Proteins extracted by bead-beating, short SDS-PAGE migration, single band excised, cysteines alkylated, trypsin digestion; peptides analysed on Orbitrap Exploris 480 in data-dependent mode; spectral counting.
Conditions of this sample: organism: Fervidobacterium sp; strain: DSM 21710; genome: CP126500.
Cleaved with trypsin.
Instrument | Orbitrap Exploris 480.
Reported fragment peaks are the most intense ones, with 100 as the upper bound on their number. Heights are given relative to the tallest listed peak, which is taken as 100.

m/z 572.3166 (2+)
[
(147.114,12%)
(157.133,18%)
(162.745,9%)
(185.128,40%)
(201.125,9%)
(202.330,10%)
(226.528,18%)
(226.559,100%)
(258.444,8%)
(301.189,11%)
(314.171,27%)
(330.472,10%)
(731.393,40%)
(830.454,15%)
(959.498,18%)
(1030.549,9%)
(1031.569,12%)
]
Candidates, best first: {"IAEVGGEVEIK": "high"}
PTMs: none
Formula: C50H86N12O18
Intensity explained: 49%
Bond coverage: 5 of 10
Order not fixed by the main ion series: G5-I10
Annotated peaks: 147.114 [y(1)] | 731.393 [y(7)] | 830.454 [y(8)] | 959.498 [y(9)] | 1030.549 [y(10)] | 185.128 [b(2)] | 314.171 [b(3)] | 157.133 [a(2)]